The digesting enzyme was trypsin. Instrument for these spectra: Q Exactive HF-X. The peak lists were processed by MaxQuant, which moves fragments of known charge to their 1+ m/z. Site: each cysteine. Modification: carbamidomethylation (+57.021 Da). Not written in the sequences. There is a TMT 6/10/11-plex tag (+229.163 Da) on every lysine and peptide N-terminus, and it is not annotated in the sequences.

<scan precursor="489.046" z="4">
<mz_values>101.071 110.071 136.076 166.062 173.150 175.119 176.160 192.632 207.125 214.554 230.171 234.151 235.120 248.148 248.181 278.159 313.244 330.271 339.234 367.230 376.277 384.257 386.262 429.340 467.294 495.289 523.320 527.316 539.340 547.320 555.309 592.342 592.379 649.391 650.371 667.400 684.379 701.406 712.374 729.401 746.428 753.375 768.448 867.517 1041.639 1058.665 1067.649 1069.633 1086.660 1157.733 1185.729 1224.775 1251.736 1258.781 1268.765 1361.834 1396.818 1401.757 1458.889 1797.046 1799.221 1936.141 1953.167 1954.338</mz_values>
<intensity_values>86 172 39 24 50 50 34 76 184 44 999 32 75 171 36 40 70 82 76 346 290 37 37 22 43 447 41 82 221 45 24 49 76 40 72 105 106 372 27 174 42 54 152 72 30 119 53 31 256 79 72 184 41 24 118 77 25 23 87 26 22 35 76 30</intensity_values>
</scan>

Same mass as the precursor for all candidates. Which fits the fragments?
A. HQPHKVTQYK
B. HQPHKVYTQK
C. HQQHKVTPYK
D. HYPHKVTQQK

A = HQPHKVTQYK.

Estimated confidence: 99%
Fragment assignments: 230.171 is tag ion, 495.289 is b2, 701.406 is a4, 367.230 is b1, 376.277 is y1, 1086.660 is b5, 539.340 is y2, 207.125 is internal-PH-CO, 1224.775 is y6, 729.401 is b4, 110.071 is imm H, 248.148 is b2 2+, 768.448 is y4, 1058.665 is a5, 1268.765 is b7-H2O, 667.400 is y3, 1458.889 is y8, 101.071 is imm Q, 1157.733 is a6, 1361.834 is y7, 1953.167 is precursor, 592.379 is internal-PHK, 339.234 is a1, 235.120 is internal-PH, 1185.729 is b6, 867.517 is y5, 650.371 is y3-NH3, 592.342 is b3, 467.294 is a2, 649.391 is y3-H2O, 136.076 is imm Y, 1069.633 is b5-NH3, 712.374 is b4-NH3, 1396.818 is b8-H2O